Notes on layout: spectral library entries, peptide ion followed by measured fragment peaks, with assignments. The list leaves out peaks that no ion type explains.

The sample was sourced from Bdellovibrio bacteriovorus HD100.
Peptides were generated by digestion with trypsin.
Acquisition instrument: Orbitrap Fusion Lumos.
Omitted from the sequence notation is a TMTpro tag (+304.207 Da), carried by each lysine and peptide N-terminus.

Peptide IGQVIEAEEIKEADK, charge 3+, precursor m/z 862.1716
305.214 (525) "intact tag"
390.304 (412) "a1"
418.298 (999) "b1"
451.319 (917) "y1"
475.321 (219) "b2"
566.346 (326) "y2"
603.377 (539) "b3"
633.389 (324) "internal KEA"
637.382 (476) "y3"
656.408 (203) "y6++"
702.444 (784) "b4"
766.428 (375) "y4"
815.530 (458) "b5"
944.572 (265) "b6"
1067.599 (261) "b14++"
1068.099 (453) "b14++ isotope"
1084.106 (324) "y14++"
1198.726 (277) "y5"
Match probability: 99%

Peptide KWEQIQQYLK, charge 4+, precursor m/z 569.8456
136.076 (283) "Imm-Y"
305.215 (82) "intact tag"
369.263 (198) "b1++"
451.320 (798) "y1"
462.301 (333) "b2++"
526.823 (393) "b3++"
564.402 (473) "y2"
590.850 (999) "b4++"
647.393 (350) "b5++"
711.423 (258) "b6++"
727.467 (254) "y3"
775.446 (97) "b7++"
Match probability: 99%

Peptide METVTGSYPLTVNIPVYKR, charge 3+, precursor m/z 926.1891
305.214 (153) "intact tag"
436.256 (260) "b1"
483.806 (118) "y5++"
565.297 (271) "b2"
666.343 (382) "b3"
765.413 (519) "b4"
802.496 (251) "y11++"
802.998 (349) "y11++ isotope"
866.462 (228) "b5"
949.575 (197) "y5-NH3"
966.604 (999) "y5"
992.503 (212) "b7-H2O"
1010.512 (413) "b7"
1079.693 (126) "y6"
1155.566 (281) "b8-H2O"
1173.576 (336) "b8"
1174.576 (357) "b8 isotope"
1193.731 (392) "y7"
1292.796 (199) "y8"
1293.805 (289) "y8 isotope"
1603.981 (303) "y11"
Match probability: 99%

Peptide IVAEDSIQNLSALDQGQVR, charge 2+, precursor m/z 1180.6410
175.119 (167) "y1"
390.303 (339) "a1"
418.297 (779) "b1"
517.366 (491) "b2"
587.324 (999) "y5"
588.400 (107) "b3"
702.351 (105) "y6"
717.445 (114) "b4"
832.471 (324) "b5"
919.503 (197) "b6"
973.501 (217) "y9"
1032.583 (109) "b7"
1172.134 (283) "precursor-NH3++"
1200.627 (152) "y11"
1528.798 (344) "y14"
1529.802 (444) "y14 isotope"
Match probability: 99%